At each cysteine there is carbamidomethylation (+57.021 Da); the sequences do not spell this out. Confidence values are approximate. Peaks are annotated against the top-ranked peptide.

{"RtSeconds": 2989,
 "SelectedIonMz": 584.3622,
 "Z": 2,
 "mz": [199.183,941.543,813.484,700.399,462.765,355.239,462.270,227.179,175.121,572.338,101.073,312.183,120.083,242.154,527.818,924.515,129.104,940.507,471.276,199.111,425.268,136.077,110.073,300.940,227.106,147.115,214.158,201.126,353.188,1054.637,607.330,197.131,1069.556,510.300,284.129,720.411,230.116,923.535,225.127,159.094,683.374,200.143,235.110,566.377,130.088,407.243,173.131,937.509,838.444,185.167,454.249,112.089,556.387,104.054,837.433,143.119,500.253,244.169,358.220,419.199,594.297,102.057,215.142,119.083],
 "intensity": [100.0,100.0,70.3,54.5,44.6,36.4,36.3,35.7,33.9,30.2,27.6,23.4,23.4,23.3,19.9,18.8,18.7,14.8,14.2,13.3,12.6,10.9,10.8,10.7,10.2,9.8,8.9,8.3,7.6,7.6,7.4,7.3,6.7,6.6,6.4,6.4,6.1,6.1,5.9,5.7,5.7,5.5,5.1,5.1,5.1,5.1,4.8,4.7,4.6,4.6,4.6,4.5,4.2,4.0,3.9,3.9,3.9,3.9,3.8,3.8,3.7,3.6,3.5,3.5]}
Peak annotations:
- Imm-Q, 101.073
- Imm-H, 110.073
- Imm-R-NH3, 112.089
- Imm-F, 120.083
- y1, 175.121
- a2, 199.183
- int. IQ-CO, 214.158
- b2, 227.179
- int. IQ, 242.154
- y2, 312.183
- b3, 355.239
- y6++, 407.243
- y3, 425.268
- y7-NH3++, 462.765
- y7++, 471.276
- y8++, 527.818
- y4, 572.338
- y5-NH3, 683.374
- y5, 700.399
- y6, 813.484
- y7-NH3, 924.515
- y7, 941.543
- y8, 1054.637
Candidate: IIQLQFLHR
How sure: 0.99
Molecular formula: C55H90N16O12
Monoisotopic mass: 1166.6924 Da
Precursor mass error: +14.9 ppm
Backbone bonds with an ion: 8 of 8
Neutral mass: 1166.710 Da

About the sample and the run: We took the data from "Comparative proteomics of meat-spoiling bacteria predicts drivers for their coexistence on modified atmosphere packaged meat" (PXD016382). The sample: material: bacterial cells; medium: meat simulation medium; time: exponential growth phase. For digestion, trypsin was used. The mass spectrometer used was Q Exactive HF-X, with HCD as the fragmentation method.